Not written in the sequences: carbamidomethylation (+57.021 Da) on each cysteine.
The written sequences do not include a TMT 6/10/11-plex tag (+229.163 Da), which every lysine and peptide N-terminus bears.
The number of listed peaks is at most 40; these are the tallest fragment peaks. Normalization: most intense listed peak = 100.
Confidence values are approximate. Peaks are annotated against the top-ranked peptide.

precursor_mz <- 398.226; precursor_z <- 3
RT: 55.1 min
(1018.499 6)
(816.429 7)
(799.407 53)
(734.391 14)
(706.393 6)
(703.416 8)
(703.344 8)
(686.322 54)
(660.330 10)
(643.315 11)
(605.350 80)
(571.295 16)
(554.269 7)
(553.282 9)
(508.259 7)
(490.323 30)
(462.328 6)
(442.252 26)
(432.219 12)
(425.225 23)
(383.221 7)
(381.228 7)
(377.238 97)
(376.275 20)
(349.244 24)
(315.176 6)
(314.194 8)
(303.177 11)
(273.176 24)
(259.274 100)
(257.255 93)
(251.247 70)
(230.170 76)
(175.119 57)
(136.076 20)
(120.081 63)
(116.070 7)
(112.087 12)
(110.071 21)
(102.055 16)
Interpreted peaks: 102.06 -> Imm-E | 112.09 -> Imm-R-NH3 | 120.08 -> Imm-F | 175.12 -> y(1) | 230.17 -> cleaved tag | 314.19 -> y(2)-NH3 | 349.24 -> a(1) | 377.24 -> b(1) | 442.25 -> y(3)-NH3 | 462.33 -> a(2) | 490.32 -> b(2) | 571.30 -> y(4)-NH3 | 605.35 -> b(3) | 686.32 -> y(5)-NH3 | 703.34 -> y(5) | 706.39 -> a(4) | 734.39 -> b(4) | 799.41 -> y(6)-NH3 | 816.43 -> y(6)
Suggested sequence: FLDEQRR
How sure: very strong, 99%
Modified residues: only the fixed ones
Theoretical neutral mass: 1191.6563 Da
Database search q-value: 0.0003
Taxon: Mytilus galloprovincialis
Observed mass: 1191.656 Da
Residues the ladder does not order: Q5-R6

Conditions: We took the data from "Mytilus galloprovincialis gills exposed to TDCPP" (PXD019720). Origin (species): Mytilus galloprovincialis. Conditions of this sample: run type: fraction series; material: gills; mixed conditions: control, solvent control (acetone) and TDCPP 10 µg/L at 7 and 28 days; extract: high pH reversed-phase peptide fraction; fraction: fraction 4. Enzyme: trypsin. What were the spectra measured on? LTQ Orbitrap Elite.